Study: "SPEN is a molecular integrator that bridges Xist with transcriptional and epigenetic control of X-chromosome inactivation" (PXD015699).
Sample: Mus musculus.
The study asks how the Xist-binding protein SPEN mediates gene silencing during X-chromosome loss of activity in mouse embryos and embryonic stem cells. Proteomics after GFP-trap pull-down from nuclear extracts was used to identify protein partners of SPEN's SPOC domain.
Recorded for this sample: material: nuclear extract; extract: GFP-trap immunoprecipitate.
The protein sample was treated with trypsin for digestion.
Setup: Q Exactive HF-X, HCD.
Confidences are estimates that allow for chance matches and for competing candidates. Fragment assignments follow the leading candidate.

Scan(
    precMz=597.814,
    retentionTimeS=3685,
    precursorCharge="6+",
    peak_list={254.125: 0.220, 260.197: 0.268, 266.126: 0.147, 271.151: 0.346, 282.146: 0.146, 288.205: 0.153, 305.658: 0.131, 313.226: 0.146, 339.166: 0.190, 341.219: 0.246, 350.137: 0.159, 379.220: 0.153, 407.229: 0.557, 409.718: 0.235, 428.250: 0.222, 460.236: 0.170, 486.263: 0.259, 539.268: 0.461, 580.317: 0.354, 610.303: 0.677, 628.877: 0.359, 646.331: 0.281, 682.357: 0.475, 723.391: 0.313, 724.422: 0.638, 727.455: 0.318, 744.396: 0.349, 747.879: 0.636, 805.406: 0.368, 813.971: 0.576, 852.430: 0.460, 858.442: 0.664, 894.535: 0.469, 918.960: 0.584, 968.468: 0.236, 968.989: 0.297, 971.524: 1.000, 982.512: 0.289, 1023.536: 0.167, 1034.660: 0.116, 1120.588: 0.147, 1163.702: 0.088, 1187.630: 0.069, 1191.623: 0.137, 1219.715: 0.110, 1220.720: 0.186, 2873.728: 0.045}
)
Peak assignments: b2-NH3 = 254.125, y2 = 260.197, internal-GAH = 266.126, b2 = 271.151, b6++ = 305.658, b5 = 539.268, b6 = 610.303, y18+++ = 682.357, b7 = 723.391, b8 = 852.430, b11-NH3 = 1191.623
Proposed peptides: {"NRPGNALEKEVESIGAHLNAYSTREHTAYLIK": "90%"}
Modified residues: none; Formula: C156H249N47O50; Monoisotopic mass: 3580.8386 Da; Cleavages seen: 7 of 31; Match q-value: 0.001; Source protein: Cytochrome b-c1 complex subunit 1, mitochondrial (Uqcrc1, Q9CZ13); Residues: 103-134; Order not fixed by the main ion series: N1-R2, P3-N5, K9-I14, G15-L30, I31-K32